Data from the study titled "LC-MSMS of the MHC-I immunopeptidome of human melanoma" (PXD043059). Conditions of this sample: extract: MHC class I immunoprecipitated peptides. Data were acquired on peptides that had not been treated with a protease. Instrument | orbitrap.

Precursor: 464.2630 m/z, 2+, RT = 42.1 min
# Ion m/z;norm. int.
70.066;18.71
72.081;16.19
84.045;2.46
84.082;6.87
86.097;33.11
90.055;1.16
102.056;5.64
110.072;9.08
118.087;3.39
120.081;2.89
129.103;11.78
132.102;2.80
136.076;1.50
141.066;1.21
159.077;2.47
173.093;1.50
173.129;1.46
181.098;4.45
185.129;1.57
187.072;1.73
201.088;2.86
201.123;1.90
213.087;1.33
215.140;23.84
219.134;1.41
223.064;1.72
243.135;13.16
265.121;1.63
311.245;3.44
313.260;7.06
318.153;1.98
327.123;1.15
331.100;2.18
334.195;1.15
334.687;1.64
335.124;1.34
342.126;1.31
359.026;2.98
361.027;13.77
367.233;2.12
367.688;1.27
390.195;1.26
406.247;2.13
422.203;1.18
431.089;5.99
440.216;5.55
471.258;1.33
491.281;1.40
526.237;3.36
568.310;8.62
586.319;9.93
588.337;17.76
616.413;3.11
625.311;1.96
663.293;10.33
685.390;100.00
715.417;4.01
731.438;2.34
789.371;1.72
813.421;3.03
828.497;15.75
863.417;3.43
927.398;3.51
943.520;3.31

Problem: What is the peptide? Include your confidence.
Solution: LEPPSSAKV
ID confidence: very likely
Runners-up: nothing close

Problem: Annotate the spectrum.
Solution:
  118.087 y(1)
  491.281 y(5)
  588.337 y(6)
  685.390 y(7)
  243.135 b(2)
  334.195 y(7)-H2O++
  334.687 y(7)-NH3++
  215.140 a(2)
  141.066 int SA-H2O
  159.077 int SA
  440.216 int PPSSA
  471.258 int PSSAK
  568.310 int PPSSAK
  70.066 Imm-P
  72.081 Imm-V
  84.045 Imm-E-H2O
  84.082 Imm-K-NH3
  86.097 Imm-L/I
  102.056 Imm-E

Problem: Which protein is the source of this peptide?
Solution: Formin-1 (FMN1, Q68DA7), residues 571 to 579.

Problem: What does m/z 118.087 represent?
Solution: Assignment for m/z 118.087: y(1), i.e. the last residue (V), charge 1+.